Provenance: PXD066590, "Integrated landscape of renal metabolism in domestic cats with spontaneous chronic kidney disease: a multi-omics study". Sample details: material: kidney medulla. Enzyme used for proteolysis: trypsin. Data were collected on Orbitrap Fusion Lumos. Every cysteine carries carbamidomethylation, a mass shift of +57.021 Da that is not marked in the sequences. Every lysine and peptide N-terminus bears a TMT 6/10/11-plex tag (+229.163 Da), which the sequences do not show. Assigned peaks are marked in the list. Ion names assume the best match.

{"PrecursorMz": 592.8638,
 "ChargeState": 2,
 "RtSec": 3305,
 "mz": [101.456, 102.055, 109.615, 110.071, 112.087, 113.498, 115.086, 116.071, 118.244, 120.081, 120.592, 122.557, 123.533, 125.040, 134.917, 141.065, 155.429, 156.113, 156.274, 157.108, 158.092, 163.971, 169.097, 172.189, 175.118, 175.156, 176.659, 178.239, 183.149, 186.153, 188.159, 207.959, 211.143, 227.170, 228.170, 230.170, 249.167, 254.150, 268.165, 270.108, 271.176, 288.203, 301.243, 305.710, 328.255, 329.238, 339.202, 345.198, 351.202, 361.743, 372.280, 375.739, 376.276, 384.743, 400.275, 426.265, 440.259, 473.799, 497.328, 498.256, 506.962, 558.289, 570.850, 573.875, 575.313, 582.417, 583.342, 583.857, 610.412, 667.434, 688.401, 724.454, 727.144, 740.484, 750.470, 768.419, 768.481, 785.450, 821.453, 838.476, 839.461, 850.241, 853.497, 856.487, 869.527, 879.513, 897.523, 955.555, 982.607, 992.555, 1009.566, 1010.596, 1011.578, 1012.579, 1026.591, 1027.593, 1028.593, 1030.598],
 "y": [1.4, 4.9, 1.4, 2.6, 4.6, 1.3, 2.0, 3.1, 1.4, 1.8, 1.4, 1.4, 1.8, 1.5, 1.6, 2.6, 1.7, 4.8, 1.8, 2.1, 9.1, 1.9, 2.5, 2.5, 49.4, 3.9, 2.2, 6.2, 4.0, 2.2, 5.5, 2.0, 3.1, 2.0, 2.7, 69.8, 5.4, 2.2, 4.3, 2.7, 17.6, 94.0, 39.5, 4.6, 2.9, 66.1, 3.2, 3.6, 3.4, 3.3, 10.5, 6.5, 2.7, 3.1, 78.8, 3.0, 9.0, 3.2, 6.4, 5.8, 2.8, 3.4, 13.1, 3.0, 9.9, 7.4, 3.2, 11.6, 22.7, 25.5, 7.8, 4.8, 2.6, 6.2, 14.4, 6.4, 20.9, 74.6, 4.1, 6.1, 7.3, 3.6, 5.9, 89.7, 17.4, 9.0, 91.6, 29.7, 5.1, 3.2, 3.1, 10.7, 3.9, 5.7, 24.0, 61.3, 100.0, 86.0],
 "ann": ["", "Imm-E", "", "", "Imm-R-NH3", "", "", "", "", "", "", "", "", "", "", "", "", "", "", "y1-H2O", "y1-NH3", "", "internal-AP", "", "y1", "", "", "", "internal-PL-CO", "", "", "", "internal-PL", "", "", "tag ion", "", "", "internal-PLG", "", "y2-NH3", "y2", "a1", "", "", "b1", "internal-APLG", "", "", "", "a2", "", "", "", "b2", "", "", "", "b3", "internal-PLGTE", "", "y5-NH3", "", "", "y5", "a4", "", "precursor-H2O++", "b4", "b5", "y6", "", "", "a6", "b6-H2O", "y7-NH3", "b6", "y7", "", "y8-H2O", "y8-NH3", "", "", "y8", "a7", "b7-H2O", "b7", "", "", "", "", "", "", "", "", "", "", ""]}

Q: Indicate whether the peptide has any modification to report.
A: No reportable modification.

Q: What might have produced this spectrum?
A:
1. VAPLGTELR	99%

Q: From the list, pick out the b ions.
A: b1, b2, b3, b4, b5, b6 and b7.

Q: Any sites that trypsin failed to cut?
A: Zero.

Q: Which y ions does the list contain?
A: y1, y2, y5, y6, y7 and y8.